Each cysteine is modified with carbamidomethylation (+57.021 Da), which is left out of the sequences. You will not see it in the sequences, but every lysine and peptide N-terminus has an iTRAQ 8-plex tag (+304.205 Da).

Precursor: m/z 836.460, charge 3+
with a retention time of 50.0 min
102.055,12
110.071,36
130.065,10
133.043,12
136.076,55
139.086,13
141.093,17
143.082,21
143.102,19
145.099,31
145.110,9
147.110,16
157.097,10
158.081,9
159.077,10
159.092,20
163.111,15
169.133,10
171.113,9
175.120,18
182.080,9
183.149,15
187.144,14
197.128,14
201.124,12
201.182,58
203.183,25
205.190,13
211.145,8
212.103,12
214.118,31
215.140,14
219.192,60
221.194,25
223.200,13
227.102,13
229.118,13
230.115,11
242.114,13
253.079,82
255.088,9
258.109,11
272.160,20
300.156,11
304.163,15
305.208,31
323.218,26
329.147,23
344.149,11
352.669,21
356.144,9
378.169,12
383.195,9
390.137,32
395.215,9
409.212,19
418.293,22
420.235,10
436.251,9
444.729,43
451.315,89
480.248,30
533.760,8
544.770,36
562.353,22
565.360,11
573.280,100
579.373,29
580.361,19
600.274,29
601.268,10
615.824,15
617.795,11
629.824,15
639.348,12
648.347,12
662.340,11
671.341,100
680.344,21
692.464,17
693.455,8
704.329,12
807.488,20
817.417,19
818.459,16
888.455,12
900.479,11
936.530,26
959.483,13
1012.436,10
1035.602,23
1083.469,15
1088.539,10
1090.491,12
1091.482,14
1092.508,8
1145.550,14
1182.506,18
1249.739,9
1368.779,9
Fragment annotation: 102.06 immonium E, 110.07 immonium H, 258.11 int. AEG, 272.16 int. GIT, 300.16 int. DIA, 329.15 int. AAEG, 352.67 b3++, 409.21 b4++, 444.73 b5++, 451.32 y1, 480.25 b6++, 544.77 b7++, 562.35 y2-NH3, 573.28 b8++, 579.37 y2, 629.82 b9++, 671.34 b10-H2O++, 680.34 b10++, 692.46 y3, 704.33 b3, 807.49 y4, 817.42 b4, 888.46 b5, 936.53 y5, 959.48 b6, 1035.60 y6, 1088.54 b7, 1145.55 b8, 1249.74 y8
Match: M[+15.9949]HDIAAEGITIVEDIQK, 98%
PTMs: oxidation on M1 | Monoisotopic mass: 2506.3562 Da | Matched intensity: 40% | Bonds covered: 14 of 16 | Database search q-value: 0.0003 | Protein: Syntaxin-binding protein 1 (C7M84_015566, A0A3R7MTA5) | Organism: Penaeus vannamei | Measured neutral mass: 2506.358 Da | Residues whose order the peaks leave open: M1-D3

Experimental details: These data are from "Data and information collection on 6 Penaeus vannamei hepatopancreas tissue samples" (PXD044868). The sample was obtained from Penaeus vannamei. Shrimp (Penaeus vannamei) were injected with dsRNA against interferon regulatory factor (PvIRF) or control EGFP dsRNA, then infected with white spot syndrome virus 12 h later. Hepatopancreas was collected 12 h after infection, pooled into three subgroups per group, and profiled by iTRAQ quantitative proteomics. Conditions of this sample: material: hepatopancreas; treatment: white spot syndrome virus infection; time: 12 h post infection. Digested with trypsin. Acquired on Q Exactive HF.